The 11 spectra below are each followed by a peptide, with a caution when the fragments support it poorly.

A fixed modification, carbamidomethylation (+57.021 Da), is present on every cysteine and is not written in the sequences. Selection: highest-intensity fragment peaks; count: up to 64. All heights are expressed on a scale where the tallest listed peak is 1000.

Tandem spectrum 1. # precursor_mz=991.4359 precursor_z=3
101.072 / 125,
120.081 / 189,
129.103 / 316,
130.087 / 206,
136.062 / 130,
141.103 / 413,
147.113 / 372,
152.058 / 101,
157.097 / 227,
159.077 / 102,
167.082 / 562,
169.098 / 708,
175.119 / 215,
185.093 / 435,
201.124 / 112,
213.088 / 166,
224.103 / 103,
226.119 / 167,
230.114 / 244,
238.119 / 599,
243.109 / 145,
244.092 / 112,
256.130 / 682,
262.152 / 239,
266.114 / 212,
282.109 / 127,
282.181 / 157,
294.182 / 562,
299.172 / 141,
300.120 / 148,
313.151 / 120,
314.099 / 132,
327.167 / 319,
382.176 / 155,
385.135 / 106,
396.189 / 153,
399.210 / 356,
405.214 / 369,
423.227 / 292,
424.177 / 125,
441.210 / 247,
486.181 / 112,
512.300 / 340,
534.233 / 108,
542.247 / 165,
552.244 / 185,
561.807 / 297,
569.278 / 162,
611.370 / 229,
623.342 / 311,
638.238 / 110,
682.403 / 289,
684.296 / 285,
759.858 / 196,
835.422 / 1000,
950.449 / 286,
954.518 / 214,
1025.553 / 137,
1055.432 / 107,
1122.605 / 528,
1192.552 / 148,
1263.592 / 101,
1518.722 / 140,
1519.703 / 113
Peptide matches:
  EDSATTS[+79.9663]PGSASPALPSAANQDPDSIEFK picked at isotope +2 (prob. 0.40)
  EDSATTSPGSAS[+79.9663]PALPSAANQDPDSIEFK picked at isotope +2 (prob. 0.25)
  EDSATT[+79.9663]SPGSASPALPSAANQDPDSIEFK picked at isotope +2 (prob. 0.05)
  EDS[+79.9663]ATTSPGSASPALPSAANQDPDSIEFK picked at isotope +2 (prob. 0.05)
Observed mass: 2971.286 Da (M+2 peak)
Peak assignments (best match): 101.072 = imm(Q), 120.081 = imm(F), 129.103 = y1-H2O, 130.087 = y1-NH3, 147.113 = y1, 230.114 = int(SAA), 238.119 = int(ASP-H2O), 256.130 = int(ASP), 282.109 = int(PDS-H2O), 282.181 = int(PAL), 294.182 = y2, 300.120 = int(PDS), 313.151 = int(PGSA), 314.099 = b3-H2O, 327.167 = int(ASPA), 385.135 = b4-H2O, 405.214 = y3-H2O, 423.227 = y3, 441.210 = int(PSAAN), 486.181 = b5-H2O, 542.247 = int(PDSIE), 623.342 = y5, 759.858 = y14^2, 835.422 = y7, 950.449 = y8, 1192.552 = y10, 1263.592 = y11, 1518.722 = y14

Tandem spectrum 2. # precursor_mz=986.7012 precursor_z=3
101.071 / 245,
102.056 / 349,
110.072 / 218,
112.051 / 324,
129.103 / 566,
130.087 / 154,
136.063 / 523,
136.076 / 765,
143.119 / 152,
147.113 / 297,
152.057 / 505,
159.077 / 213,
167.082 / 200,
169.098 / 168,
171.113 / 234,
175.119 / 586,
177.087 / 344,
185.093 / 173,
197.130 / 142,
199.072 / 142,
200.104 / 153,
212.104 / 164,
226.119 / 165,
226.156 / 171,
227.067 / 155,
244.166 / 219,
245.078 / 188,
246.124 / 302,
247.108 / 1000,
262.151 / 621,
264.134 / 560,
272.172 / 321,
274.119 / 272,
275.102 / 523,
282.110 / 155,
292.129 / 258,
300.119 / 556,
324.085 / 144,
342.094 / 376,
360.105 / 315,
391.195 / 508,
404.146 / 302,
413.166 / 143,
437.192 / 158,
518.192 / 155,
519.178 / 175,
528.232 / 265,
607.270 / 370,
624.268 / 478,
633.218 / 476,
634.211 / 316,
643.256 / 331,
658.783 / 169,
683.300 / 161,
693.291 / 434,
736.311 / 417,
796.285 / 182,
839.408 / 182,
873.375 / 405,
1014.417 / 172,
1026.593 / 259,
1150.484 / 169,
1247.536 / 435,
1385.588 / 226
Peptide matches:
  QYEDDYPSDLDDSS[+79.9663]PGGYHETDESR picked at isotope +1 (prob. 0.80)
Observed mass: 2957.082 Da (M+1 peak)
Peak assignments: 101.071 = a1, 102.056 = imm(E), 110.072 = imm(H), 136.076 = imm(Y), 167.082 = int(PS-H2O), 175.119 = y1, 185.093 = int(PS), 212.104 = int(PGG), 227.067 = int(ED-H2O), 245.078 = int(ED), 262.151 = y2, 264.134 = a2, 274.119 = b2-H2O, 275.102 = b2-NH3, 282.110 = int(PSD-H2O), 292.129 = b2, 300.119 = int(PSD), 342.094 = int(EDD-H2O), 360.105 = int(EDD), 391.195 = y3, 404.146 = b3-NH3, 437.192 = y7^2, 518.192 = b4-H2O, 519.178 = b4-NH3, 528.232 = int(PSDLD), 607.270 = y5, 624.268 = y11^2, 633.218 = b5-H2O, 634.211 = b5-NH3, 643.256 = int(PSDLDD), 658.783 = y12-H3PO4^2, 736.311 = y6, 796.285 = b6-H2O, 873.375 = y7, 1150.484 = y10, 1247.536 = y11

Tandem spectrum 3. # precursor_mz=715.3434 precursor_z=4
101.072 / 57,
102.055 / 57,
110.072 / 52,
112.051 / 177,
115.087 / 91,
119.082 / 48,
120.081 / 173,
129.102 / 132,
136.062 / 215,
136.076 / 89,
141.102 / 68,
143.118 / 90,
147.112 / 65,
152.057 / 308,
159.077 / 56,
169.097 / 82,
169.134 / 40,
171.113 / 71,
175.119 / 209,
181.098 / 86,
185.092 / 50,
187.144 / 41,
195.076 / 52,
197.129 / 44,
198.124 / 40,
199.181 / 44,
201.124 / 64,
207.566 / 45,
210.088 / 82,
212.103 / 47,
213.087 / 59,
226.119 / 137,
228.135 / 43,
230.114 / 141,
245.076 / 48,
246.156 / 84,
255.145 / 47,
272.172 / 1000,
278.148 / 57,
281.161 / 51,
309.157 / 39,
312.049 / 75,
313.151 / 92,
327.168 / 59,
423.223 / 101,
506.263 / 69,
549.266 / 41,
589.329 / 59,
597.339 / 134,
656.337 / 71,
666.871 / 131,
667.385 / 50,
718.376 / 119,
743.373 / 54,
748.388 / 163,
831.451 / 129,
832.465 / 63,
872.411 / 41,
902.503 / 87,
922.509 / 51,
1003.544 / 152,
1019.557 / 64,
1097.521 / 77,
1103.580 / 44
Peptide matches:
  QRAPTITIDTTAVS[+79.9663]PQPQESPESAPR picked at isotope +1 (prob. 0.50)
  QRAPTIT[+79.9663]IDTTAVSPQ[+0.9840]PQESPESAPR (prob. 0.15)
  Q[+0.9840]RAPTIT[+79.9663]IDTTAVSPQPQESPESAPR (prob. 0.05)
  QRAPTIT[+79.9663]IDTTAVSPQPQESPESAPR picked at isotope +1 (prob. 0.05)
Observed mass: 2857.344 Da (M+1 peak)
Peak assignments (best match): 101.072 = a1, 102.055 = imm(E), 175.119 = y1, 255.145 = y2-NH3, 272.172 = y2, 549.266 = y10^2, 656.337 = y6, 667.385 = b6, 743.373 = y7, 872.411 = y8, 1097.521 = y10

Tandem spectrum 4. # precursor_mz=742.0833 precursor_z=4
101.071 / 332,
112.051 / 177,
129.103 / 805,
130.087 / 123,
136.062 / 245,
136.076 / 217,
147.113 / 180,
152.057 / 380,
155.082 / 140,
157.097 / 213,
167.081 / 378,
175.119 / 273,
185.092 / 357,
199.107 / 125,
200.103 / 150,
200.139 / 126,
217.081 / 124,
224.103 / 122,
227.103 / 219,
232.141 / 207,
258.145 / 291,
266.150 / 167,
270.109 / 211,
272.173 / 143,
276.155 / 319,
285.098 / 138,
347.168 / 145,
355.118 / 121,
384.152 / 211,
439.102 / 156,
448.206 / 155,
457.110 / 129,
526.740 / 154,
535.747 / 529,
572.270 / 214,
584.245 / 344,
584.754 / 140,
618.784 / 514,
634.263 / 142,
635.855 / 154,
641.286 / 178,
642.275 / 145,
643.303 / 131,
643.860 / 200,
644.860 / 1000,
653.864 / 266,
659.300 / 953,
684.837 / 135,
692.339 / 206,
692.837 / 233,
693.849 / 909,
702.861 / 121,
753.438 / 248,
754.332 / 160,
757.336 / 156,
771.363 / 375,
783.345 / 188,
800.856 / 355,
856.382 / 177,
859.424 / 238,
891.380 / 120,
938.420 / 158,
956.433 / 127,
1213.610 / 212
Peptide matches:
  AKEDQAQPSVETDGNT[+79.9663]PKESIPNGDEK picked at isotope +1 (prob. 0.95)
Molecular formula: C118H191N34O53P | Matched intensity: 35% | Bond coverage: 12 of 26 | Organism: Neurospora crassa | Observed mass: 2964.304 Da (M+1 peak)
Peak assignments: 101.071 = imm(Q), 129.103 = y1-H2O, 130.087 = y1-NH3, 147.113 = y1, 200.139 = b2, 258.145 = y2-H2O, 276.155 = y2, 384.152 = int(PNGD), 448.206 = y4, 572.270 = b5, 641.286 = y6-H2O, 642.275 = y6-NH3, 643.303 = b6, 659.300 = y6, 754.332 = b7-NH3, 771.363 = b7, 783.345 = y14^2, 859.424 = y8, 891.380 = y16^2, 938.420 = b9-NH3, 1213.610 = y11

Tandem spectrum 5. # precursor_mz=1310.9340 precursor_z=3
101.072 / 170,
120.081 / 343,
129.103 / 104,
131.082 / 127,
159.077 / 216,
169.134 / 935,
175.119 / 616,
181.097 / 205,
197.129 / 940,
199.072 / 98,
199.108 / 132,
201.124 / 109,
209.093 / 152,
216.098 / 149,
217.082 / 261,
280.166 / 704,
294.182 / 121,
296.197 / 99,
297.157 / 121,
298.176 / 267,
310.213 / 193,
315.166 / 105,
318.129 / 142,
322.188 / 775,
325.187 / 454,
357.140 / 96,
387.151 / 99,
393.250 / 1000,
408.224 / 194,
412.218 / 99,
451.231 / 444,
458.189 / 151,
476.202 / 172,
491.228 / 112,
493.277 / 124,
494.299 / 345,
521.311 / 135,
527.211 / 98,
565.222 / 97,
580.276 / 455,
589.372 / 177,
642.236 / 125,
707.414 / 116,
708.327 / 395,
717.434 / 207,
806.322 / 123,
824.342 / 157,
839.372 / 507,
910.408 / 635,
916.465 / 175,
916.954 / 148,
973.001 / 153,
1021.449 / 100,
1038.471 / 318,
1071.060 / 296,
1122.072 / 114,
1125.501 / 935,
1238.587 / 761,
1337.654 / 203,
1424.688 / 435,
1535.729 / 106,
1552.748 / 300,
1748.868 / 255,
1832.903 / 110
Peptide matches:
  SATDTSNFDSEFTSVTPVLT[+79.9663]PVQSVLSQAMQEEFR picked at isotope +2 (prob. 0.98)
Molecular formula: C166H259N42O64PS | Matched intensity: 79% | Bond coverage: 17 of 34 | Organism: Neurospora crassa | Observed mass: 3929.780 Da (M+2 peak)
Peak assignments: 101.072 = imm(Q), 120.081 = imm(F), 131.082 = a2, 159.077 = b2, 169.134 = int(PV-CO), 175.119 = y1, 181.097 = int(TP-H2O), 197.129 = int(PV), 199.072 = int(TD-H2O), 199.108 = int(TP), 201.124 = int(VT), 216.098 = int(QS), 217.082 = int(TD), 280.166 = int(VTP-H2O), 297.157 = int(VQS-H2O), 298.176 = int(VTP), 310.213 = int(PVL), 315.166 = int(VQS), 318.129 = int(TDT), 322.188 = y2, 325.187 = int(PVQ), 357.140 = b4-H2O, 387.151 = int(QEE), 412.218 = int(PVQS), 451.231 = y3, 458.189 = b5-H2O, 476.202 = b5, 491.228 = int(PVLT[+79.9663]), 580.276 = y4, 708.327 = y5, 824.342 = b8, 839.372 = y6, 910.408 = y7, 973.001 = y17-H3PO4^2, 1021.449 = y8-NH3, 1038.471 = y8, 1071.060 = y19-H3PO4^2, 1125.501 = y9, 1238.587 = y10, 1337.654 = y11, 1424.688 = y12, 1535.729 = y13-NH3, 1552.748 = y13, 1748.868 = y15

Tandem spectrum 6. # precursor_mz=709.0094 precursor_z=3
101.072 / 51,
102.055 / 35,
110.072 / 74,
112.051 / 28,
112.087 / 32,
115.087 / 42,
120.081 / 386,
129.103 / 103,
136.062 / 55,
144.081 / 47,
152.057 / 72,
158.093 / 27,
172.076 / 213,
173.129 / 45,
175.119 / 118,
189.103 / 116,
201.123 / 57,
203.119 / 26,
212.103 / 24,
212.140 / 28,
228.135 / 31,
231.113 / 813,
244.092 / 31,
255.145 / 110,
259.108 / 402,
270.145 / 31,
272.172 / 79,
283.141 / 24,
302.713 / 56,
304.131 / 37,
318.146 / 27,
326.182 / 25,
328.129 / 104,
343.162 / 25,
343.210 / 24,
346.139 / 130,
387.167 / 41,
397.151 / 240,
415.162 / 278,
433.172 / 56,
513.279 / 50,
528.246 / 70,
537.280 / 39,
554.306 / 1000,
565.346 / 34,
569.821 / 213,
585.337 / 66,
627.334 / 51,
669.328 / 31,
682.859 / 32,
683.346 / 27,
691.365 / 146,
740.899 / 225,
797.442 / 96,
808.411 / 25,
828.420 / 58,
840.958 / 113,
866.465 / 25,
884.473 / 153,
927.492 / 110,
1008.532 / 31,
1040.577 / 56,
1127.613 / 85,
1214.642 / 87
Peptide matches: no peptide assigned
Observed mass: 2124.006 Da

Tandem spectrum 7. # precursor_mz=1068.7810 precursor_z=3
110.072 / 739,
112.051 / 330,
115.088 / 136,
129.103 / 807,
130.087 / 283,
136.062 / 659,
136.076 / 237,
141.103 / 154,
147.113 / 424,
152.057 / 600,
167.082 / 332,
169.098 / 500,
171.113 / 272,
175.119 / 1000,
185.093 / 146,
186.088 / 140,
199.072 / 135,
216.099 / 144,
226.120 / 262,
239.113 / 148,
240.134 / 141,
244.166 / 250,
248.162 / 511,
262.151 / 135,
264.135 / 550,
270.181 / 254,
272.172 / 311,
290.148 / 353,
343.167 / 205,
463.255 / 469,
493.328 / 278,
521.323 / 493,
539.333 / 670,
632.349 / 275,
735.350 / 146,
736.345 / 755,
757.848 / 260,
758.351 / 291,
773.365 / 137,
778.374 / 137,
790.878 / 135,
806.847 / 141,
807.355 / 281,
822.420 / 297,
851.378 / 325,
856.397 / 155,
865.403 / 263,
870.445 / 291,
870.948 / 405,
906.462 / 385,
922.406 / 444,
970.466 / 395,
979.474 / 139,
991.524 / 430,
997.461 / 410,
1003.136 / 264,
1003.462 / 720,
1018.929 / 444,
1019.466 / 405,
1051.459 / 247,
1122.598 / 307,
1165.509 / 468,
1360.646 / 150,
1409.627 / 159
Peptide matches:
  VPSRVPSS[+79.9663]VGEEGDHT[+79.9663]MINEADGSESQTK picked at isotope +1 (prob. 0.35)
  VPSRVPS[+79.9663]SVGEEGDHT[+79.9663]MINEADGSESQTK picked at isotope +1 (prob. 0.30)
  VPS[+79.9663]RVPSSVGEEGDHT[+79.9663]MINEADGSESQTK picked at isotope +1 (prob. 0.15)
  VPSRVPS[+79.9663]S[+79.9663]VGEEGDHTMINEADGSESQTK picked at isotope +1 (prob. 0.05)
Organism: Neurospora crassa | Observed mass: 3203.321 Da (M+1 peak)
Peak assignments (best match): 110.072 = imm(H), 129.103 = y1-H2O, 130.087 = y1-NH3, 147.113 = y1, 248.162 = y2, 463.255 = y4, 521.323 = b5-H2O, 539.333 = b5, 736.345 = y7, 807.355 = b15^2, 851.378 = y8, 922.406 = y9, 1051.459 = y10, 1165.509 = y11, 1409.627 = y13

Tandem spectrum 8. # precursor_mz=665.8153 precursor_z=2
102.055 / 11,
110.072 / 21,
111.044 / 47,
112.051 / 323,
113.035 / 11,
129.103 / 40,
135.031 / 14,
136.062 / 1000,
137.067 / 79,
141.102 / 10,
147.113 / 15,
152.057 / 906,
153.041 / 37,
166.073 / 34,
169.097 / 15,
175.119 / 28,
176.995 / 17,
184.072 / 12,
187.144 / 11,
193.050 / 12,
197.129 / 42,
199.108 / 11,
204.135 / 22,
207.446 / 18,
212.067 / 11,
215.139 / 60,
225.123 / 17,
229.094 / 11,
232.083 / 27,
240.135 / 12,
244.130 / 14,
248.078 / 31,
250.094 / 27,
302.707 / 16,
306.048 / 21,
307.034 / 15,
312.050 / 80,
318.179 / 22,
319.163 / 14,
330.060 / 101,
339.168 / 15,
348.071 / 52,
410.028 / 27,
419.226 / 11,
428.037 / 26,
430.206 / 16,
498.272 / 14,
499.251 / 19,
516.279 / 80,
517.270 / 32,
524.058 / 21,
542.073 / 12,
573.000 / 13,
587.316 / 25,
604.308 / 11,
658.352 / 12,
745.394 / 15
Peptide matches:
  ELNNDSAAPTNGK (prob. 0.90)
Molecular formula: C53H87N17O23 | Matched intensity: 10% | Bond coverage: 7 of 12 | Organism: Neurospora crassa | Observed mass: 1329.616 Da
Peak assignments: 102.055 = a1, 129.103 = y1-H2O, 147.113 = y1, 204.135 = y2, 215.139 = a2, 225.123 = b2-H2O, 318.179 = y3, 339.168 = b3-H2O, 419.226 = y4, 498.272 = y5-H2O, 499.251 = y5-NH3, 516.279 = y5, 587.316 = y6, 658.352 = y7

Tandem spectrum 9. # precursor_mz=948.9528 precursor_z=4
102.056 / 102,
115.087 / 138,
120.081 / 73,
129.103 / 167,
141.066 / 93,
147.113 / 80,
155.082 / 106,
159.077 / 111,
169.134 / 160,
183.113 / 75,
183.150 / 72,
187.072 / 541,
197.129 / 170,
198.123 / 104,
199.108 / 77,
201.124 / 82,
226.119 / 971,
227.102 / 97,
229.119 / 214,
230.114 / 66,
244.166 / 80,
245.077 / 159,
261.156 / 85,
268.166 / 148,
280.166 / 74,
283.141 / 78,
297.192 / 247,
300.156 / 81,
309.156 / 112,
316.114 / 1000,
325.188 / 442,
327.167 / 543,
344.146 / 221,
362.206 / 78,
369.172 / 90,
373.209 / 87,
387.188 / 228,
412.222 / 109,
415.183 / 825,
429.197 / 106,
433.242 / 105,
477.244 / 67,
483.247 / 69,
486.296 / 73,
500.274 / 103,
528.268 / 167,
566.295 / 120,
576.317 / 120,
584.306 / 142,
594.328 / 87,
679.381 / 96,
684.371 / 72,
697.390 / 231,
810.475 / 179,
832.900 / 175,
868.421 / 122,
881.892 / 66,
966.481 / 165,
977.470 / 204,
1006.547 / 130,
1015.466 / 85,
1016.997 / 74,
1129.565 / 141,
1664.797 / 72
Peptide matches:
  ADEVIPGAVSTALLPQTPVAPESES[+79.9663]EPSRPAT[+79.9663]ATNK picked at isotope +2 (prob. 0.25)
  ADEVIPGAVSTALLPQTPVAPES[+79.9663]ESEPSRPAT[+79.9663]ATNK picked at isotope +2 (prob. 0.15)
  ADEVIPGAVSTALLPQTPVAPES[+79.9663]ES[+79.9663]EPSRPATATNK picked at isotope +2 (prob. 0.15)
  ADEVIPGAVSTALLPQTPVAPESES[+79.9663]EPS[+79.9663]RPATATNK picked at isotope +2 (prob. 0.10)
Observed mass: 3791.782 Da (M+2 peak)
Peak assignments (best match): 102.056 = imm(E), 129.103 = y1-H2O, 147.113 = y1, 159.077 = a2, 187.072 = b2, 226.119 = int(PGA), 261.156 = y2, 268.166 = int(IPG), 309.156 = int(PQT-H2O), 316.114 = b3, 325.188 = int(PGAV), 327.167 = int(PQT), 344.146 = int(DEV), 362.206 = y3, 373.209 = int(STAL), 387.188 = a4, 412.222 = int(PGAVS), 415.183 = b4, 433.242 = y4, 500.274 = a5, 528.268 = b5, 594.328 = int(PQTPVA), 684.371 = y7-H3PO4, 881.892 = y16-H3PO4^2, 1015.466 = y19-H3PO4^2

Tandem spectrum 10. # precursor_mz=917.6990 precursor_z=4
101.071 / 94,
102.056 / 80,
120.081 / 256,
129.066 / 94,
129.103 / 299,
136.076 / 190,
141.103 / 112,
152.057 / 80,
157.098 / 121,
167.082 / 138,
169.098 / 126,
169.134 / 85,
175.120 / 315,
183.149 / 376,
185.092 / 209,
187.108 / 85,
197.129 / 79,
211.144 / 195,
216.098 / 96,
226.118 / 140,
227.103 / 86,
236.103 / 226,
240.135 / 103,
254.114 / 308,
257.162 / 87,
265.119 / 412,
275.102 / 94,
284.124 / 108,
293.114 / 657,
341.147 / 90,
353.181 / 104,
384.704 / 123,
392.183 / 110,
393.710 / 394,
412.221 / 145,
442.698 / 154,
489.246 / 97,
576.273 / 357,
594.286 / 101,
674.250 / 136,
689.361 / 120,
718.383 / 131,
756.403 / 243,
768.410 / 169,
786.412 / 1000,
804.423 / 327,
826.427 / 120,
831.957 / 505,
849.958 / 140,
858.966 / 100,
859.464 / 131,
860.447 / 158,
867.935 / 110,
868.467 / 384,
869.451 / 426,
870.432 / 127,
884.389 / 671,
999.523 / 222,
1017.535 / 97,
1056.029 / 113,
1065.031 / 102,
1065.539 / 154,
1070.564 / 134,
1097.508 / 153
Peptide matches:
  EYVPGEKKPLAQQQETSQSPSSVAGGVPLSGT[+79.9663]SSR picked at isotope +1 (prob. 0.30)
  EYVPGEKKPLAQQQETSQSPSSVAGGVPLSGTSS[+79.9663]R picked at isotope +1 (prob. 0.20)
  EYVPGEKKPLAQQQETSQSPSSVAGGVPLSGTS[+79.9663]SR picked at isotope +1 (prob. 0.20)
  EYVPGEKKPLAQQQETSQSPSSVAGGVPLS[+79.9663]GTSSR picked at isotope +1 (prob. 0.15)
Organism: Neurospora crassa | Observed mass: 3666.767 Da (M+1 peak)
Peak assignments (best match): 101.071 = imm(Q), 102.056 = a1, 129.066 = int(AG), 129.103 = int(GV-CO), 136.076 = imm(Y), 157.098 = int(GV), 167.082 = int(SP-H2O), 169.098 = int(SV-H2O), 169.134 = int(VP-CO), 175.120 = y1, 183.149 = int(PL-CO), 185.092 = int(SP), 187.108 = int(SV), 197.129 = int(VP), 211.144 = int(PL), 216.098 = int(SQ), 265.119 = a2, 275.102 = b2-H2O, 284.124 = int(PGE), 293.114 = b2, 392.183 = b3, 393.710 = y8-H3PO4^2, 412.221 = int(PGEK), 442.698 = y8^2, 489.246 = y5-H3PO4, 576.273 = y6-H3PO4, 674.250 = y6, 689.361 = y7-H3PO4, 786.412 = y8-H3PO4, 884.389 = y8, 999.523 = y11-H3PO4, 1056.029 = b19-H2O^2, 1065.031 = b19^2, 1065.539 = b19^2 isotope, 1070.564 = y12-H3PO4, 1097.508 = y11

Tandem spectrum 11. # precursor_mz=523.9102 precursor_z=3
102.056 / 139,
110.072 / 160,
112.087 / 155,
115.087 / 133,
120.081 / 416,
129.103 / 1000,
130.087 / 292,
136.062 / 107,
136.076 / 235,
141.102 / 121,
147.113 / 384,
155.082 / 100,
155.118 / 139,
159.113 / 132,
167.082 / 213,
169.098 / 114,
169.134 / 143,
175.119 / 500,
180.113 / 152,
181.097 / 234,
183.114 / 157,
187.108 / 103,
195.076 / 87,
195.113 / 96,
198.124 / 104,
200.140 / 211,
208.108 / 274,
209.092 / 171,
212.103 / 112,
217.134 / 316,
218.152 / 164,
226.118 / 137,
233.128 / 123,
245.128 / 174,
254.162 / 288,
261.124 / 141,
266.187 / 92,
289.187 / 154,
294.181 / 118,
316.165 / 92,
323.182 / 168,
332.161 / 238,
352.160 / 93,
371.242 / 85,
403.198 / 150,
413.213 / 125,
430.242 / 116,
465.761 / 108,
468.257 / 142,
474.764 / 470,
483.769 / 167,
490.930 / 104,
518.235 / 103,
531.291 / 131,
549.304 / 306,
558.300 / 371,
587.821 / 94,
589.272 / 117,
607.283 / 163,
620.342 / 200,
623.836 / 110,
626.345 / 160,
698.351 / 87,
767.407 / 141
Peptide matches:
  S[+79.9663]PSAGPGAPFAPYAAK picked at isotope +1 (prob. 0.95)
Molecular formula: C69H102N17O23P | Matched intensity: 40% | Bond coverage: 7 of 15 | Organism: Neurospora crassa | Observed mass: 1568.709 Da (M+1 peak)
Peak assignments: 120.081 = imm(F), 129.103 = y1-H2O, 130.087 = y1-NH3, 136.076 = imm(Y), 147.113 = y1, 167.082 = b2-H3PO4, 200.140 = y2-H2O, 212.103 = int(GPG), 218.152 = y2, 226.118 = int(AGP), 289.187 = y3, 316.165 = int(APF), 332.161 = int(APY), 403.198 = int(APYA), 468.257 = y9^2, 549.304 = y5, 607.283 = b8-H3PO4, 620.342 = y6, 767.407 = y7

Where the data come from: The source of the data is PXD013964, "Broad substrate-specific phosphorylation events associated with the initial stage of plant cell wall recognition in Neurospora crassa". Organism(s): Neurospora crassa. For digestion, trypsin was used. What were the spectra measured on? Q Exactive.